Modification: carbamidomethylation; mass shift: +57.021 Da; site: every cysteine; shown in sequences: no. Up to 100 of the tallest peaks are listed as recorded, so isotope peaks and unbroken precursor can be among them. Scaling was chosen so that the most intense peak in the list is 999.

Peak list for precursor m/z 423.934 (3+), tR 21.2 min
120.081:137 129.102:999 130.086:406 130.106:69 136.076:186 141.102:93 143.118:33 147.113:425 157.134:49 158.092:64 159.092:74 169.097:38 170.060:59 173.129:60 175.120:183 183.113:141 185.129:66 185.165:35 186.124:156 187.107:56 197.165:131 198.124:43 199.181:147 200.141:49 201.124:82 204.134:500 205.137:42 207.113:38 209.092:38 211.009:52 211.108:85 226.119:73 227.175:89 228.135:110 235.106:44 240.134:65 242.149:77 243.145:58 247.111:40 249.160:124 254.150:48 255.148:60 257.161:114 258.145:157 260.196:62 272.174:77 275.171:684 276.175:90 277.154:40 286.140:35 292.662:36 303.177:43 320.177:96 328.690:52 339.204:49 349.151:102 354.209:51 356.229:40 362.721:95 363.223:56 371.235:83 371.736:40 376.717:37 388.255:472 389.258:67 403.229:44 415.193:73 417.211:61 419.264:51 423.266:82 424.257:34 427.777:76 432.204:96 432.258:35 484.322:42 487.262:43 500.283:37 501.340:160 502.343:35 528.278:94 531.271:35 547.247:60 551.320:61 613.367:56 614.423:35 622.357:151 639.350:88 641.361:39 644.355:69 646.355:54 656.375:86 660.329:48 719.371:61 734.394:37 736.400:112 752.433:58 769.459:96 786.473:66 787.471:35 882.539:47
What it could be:
1. KINKGDIIIAGK: high, 98%
Chemical formula: C57H104N16O16 | Intensity explained: 54% | Cleavages seen: 8 of 11 | Measured neutral mass: 1268.780 Da
Peaks accounted for: 129.10 [y1-H2O+], 275.17 [y3+], 204.13 [y2+], 388.26 [y4+], 147.11 [y1+], 130.09 [y1-NH3+], 501.34 [y5+], 258.15 [y3-NH3+], 186.12 [y2-H2O+], 257.16 [y3-H2O+], 769.46 [b7+], 320.18 [b6-NH3++], 276.18 [y3+ 13C], 639.35 [b6-NH3+], 656.38 [b6+], 242.15 [internal IAG], 415.19 [internal NKGD], 130.11 [y1-H2O+ 13C], 389.26 [y4+ 13C], 786.47 [y8+], 752.43 [b7-NH3+], 187.11 [y2-NH3+], 328.69 [b6++], 339.20 [b3-NH3+], 882.54 [b8+], 484.32 [b4+], 205.14 [y2+ 13C], 356.23 [b3+], 376.72 [b7-NH3++], 286.14 [internal GDI], 614.42 [y6+], 787.47 [y8+ 13C], 502.34 [y5+ 13C]

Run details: Recorded for this sample: organism: Clostridium kluyveri-dominated enrichment culture; material: cell pellet; medium: mineral medium. The enzyme used for digestion was trypsin. MS2 spectra: HCD, acquired on Q Exactive.